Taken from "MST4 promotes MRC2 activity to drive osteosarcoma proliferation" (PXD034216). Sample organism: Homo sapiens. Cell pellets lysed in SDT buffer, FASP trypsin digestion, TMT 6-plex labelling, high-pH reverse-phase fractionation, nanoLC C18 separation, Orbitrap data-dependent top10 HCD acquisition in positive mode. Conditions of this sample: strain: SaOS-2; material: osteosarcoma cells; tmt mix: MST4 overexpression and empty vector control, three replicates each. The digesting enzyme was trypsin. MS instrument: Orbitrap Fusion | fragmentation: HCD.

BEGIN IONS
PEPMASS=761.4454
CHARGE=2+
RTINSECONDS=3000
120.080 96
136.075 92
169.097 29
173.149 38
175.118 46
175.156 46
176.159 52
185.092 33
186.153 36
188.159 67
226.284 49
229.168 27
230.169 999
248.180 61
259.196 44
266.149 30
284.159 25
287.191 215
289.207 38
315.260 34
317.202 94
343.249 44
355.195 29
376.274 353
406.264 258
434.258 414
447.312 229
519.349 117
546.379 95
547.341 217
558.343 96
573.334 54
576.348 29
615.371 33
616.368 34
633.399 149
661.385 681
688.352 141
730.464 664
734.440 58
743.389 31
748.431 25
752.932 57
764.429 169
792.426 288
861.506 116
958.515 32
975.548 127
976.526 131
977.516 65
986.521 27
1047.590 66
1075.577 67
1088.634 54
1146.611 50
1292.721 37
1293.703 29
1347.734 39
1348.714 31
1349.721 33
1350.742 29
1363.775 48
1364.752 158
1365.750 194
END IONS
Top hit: [+229.1629]-GFINMPSVAK[+229.1629]
Confidence: 99%
Formula: C64[13C]8H118N14[15N]2O17S; Precursor mass error: -1.9 ppm; Share of listed intensity explained: 70%; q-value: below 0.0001; Source protein: PHD finger protein 3 (PHF3, Q92576); Species: Homo sapiens; Precursor neutral mass: 1520.876 Da; Stretches of unproven order: P6-S7
Fragment assignments: 120.080: imm. F | 185.092: int PS | 230.169: tag ion | 259.196: a1+ | 266.149: int PSV-H2O | 284.159: int PSV | 287.191: b1+ | 355.195: int PSVA | 376.274: y1+ | 406.264: a2+ | 434.258: b2+ | 447.312: y2+ | 519.349: a3+ | 546.379: y3+ | 547.341: b3+ | 661.385: b4+ | 730.464: y5+ | 752.932: p-NH3++ | 764.429: a5+ | 792.426: b5+ | 861.506: y6+ | 975.548: y7+ | 1075.577: b8+ | 1088.634: y8+ | 1146.611: b9+